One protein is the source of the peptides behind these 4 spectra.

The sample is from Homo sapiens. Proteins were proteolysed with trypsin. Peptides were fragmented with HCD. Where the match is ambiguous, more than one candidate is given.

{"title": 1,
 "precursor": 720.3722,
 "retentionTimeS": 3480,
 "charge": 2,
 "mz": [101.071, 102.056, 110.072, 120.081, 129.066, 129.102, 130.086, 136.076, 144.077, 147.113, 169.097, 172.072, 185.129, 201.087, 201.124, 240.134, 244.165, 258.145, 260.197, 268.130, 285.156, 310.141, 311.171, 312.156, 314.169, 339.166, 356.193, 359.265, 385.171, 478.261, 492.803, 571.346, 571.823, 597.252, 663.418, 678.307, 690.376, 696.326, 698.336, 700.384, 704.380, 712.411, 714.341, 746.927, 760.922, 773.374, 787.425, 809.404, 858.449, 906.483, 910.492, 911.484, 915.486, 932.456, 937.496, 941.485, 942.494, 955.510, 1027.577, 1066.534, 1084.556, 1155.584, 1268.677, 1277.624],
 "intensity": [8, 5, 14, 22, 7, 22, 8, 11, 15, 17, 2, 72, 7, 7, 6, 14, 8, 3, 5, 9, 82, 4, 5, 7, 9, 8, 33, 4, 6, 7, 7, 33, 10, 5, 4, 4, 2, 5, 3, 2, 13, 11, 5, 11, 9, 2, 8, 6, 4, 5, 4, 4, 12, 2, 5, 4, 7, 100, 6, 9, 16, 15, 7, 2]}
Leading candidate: (carb)-QLAEPASEPDVLK (99%)
Ions assigned:
101.071 → Imm-Q
102.056 → Imm-E
129.102 → y1-18
130.086 → y1-17
144.077 → a1
147.113 → y1
169.097 → internal PA
172.072 → b1
185.129 → internal LA
201.087 → internal AE
260.197 → y2
268.130 → b2-17
285.156 → b2
312.156 → internal PDV
314.169 → internal LAE
339.166 → b3-17
356.193 → b3
359.265 → y3
385.171 → internal EPAS
478.261 → y9^2
571.346 → y5
597.252 → internal PASEPD
700.384 → y6
787.425 → y7
858.449 → y8
937.496 → y9-18
955.510 → y9
1066.534 → y10-18
1084.556 → y10
1155.584 → y11
1268.677 → y12

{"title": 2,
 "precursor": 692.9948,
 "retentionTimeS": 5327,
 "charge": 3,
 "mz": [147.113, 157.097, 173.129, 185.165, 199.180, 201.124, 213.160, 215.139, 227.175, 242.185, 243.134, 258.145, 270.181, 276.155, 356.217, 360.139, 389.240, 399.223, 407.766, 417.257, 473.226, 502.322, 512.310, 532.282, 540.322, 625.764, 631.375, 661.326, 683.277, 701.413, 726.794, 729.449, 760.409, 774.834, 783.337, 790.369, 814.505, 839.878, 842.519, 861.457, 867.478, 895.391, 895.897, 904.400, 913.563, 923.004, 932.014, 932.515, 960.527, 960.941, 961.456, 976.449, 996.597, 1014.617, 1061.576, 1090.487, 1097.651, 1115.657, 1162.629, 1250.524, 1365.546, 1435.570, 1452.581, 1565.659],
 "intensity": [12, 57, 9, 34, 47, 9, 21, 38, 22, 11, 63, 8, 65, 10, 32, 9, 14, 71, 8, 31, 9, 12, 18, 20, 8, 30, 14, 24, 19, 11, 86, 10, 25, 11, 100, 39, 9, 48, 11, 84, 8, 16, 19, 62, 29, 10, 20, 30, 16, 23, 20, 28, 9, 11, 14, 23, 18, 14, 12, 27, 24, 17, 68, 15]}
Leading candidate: (carb)-LIEIISDC(cam)NWEEDRNK (99%)
Ions assigned:
147.113 → y1
157.097 → b1
173.129 → internal IS-28
199.180 → internal II-28
201.124 → internal IS
215.139 → internal IE-28
227.175 → internal II
242.185 → a2
243.134 → internal IE
270.181 → b2
356.217 → internal IEI
399.223 → b3
417.257 → y3
512.310 → b4
532.282 → y4
625.764 → y9^2
661.326 → y5
683.277 → y10^2
726.794 → y11^2
783.337 → y12^2
790.369 → y6
839.878 → y13^2
895.391 → y14-18^2
895.897 → y14-18^2 iso1
904.400 → y14^2
960.941 → y15^2
976.449 → y7
1090.487 → y8
1250.524 → y9
1365.546 → y10
1452.581 → y11
1565.659 → y12

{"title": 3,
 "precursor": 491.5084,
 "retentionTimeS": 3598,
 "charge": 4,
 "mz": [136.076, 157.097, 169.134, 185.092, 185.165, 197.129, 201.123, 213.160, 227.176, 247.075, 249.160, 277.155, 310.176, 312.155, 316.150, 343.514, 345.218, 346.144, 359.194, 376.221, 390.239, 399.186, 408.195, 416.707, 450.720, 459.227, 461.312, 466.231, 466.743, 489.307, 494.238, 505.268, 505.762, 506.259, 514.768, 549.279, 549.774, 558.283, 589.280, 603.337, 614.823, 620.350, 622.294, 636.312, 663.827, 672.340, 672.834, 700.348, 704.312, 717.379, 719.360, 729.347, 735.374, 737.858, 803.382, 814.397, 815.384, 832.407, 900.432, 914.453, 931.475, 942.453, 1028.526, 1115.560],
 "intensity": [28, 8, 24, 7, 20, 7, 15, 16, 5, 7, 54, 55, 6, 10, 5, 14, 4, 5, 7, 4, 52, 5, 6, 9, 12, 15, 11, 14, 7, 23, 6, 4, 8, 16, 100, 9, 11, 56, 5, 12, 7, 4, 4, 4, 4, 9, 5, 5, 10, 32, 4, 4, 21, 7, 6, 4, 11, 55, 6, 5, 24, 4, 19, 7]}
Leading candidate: YILVMDISPVDNHRYK (99%)
Ions assigned:
136.076 → Imm-Y
157.097 → internal SP-28
169.134 → internal PV-28
185.092 → internal SP
185.165 → internal LV-28
197.129 → internal PV
201.123 → internal IS
213.160 → internal LV
227.176 → internal IL
247.075 → internal MD
249.160 → a2
277.155 → b2
310.176 → y2
312.155 → internal PVD
316.150 → internal DIS
343.514 → y8^3
346.144 → internal VMD
359.194 → y5^2
390.239 → b3
399.186 → internal SPVD
408.195 → y6-17^2
416.707 → y6^2
459.227 → internal LVMD
461.312 → a4
489.307 → b4
505.762 → y8-18^2
506.259 → y8-17^2
514.768 → y8^2
549.279 → y9-18^2
549.774 → y9-17^2
558.283 → y9^2
603.337 → y4
614.823 → y10^2
620.350 → b5
663.827 → y11-17^2
672.340 → y11^2
700.348 → y5-17
717.379 → y5
719.360 → internal PVDNHR
729.347 → y12-17^2
735.374 → b6
737.858 → y12^2
814.397 → y6-18
815.384 → y6-17
832.407 → y6
914.453 → y7-17
931.475 → y7
1028.526 → y8
1115.560 → y9

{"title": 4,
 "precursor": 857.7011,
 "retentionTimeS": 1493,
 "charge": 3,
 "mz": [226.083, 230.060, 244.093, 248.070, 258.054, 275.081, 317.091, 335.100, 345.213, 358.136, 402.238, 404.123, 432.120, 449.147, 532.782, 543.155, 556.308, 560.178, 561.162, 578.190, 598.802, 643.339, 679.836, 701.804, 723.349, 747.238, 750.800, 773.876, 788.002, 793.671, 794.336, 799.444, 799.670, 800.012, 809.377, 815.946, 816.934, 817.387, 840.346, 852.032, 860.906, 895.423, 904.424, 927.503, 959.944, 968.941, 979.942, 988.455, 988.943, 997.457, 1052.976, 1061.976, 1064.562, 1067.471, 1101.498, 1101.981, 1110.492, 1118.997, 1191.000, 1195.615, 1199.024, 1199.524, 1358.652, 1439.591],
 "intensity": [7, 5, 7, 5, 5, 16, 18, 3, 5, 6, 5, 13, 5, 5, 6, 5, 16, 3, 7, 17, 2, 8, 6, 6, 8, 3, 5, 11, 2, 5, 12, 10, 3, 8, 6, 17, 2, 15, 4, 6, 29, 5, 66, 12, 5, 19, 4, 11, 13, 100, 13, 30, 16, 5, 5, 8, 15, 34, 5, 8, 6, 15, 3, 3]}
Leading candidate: SSC(cam)NEGESSSTSYMHQRSPGGPTK (99%)
Ions assigned:
226.083 → internal NE-18
230.060 → internal SC(cam)-18
244.093 → internal NE
248.070 → internal SC(cam)
275.081 → internal C(cam)N
317.091 → b3-18
335.100 → b3
345.213 → y3
402.238 → y4
404.123 → internal C(cam)NE
432.120 → b4-17
449.147 → b4
532.782 → y10^2
556.308 → y6
560.178 → b5-18
561.162 → b5-17
578.190 → b5
643.339 → y7
679.836 → y12^2
723.349 → y13^2
773.876 → y14^2
799.444 → y8
817.387 → y15^2
852.032 → parent-17^3
860.906 → y16^2
895.423 → y17-18^2
904.424 → y17^2
927.503 → y9
959.944 → y18-18^2
968.941 → y18^2
988.455 → y19-18^2
988.943 → y19-17^2
997.457 → y19^2
1052.976 → y20-18^2
1061.976 → y20^2
1064.562 → y10
1110.492 → y21-17^2
1118.997 → y21^2
1195.615 → y11
1199.024 → y22^2
1199.524 → y22^2 iso1
1358.652 → y12

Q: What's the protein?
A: MAX gene-associated protein (MGA, Q8IWI9).